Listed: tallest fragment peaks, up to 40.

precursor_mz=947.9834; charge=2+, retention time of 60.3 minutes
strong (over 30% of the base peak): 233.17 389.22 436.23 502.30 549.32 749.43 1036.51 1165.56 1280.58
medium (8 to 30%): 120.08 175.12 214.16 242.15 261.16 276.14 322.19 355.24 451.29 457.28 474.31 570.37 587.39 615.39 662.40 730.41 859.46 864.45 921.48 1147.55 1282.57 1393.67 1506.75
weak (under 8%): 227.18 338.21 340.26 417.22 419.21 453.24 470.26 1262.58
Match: LFQLLDEN[Deamidated]GDSLINFR
Assignment confidence: very strong, 99%
Chemical formula: C85H131N21O28
Calculated mass: 1893.9472 Da
Intensity explained: 92%
From protein: TBC1 domain family member 9 (TBC1D9, Q6ZT07)
Position in protein: 894-909
Order not shown by the fragments: L1-F2
Ions assigned: 120.08 imm(F), 175.12 y1, 214.16 int. QL-CO, 227.18 int. LL, 233.17 a2, 242.15 int. QL, 261.16 b2, 276.14 int. FQ, 322.19 y2, 355.24 int. QLL, 389.22 b3, 419.21 y3-NH3, 436.23 y3, 470.26 int. QLLD, 474.31 a4, 502.30 b4, 549.32 y4, 587.39 a5, 615.39 b5, 662.40 y5, 730.41 b6, 749.43 y6, 859.46 b7, 864.45 y7, 921.48 y8, 1036.51 y9, 1147.55 y10-H2O, 1165.56 y10, 1262.58 y11-H2O, 1280.58 y11, 1393.67 y12, 1506.75 y13

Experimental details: Origin (species): Homo sapiens. Protein digestion was performed with trypsin. Fragmentation technique: HCD.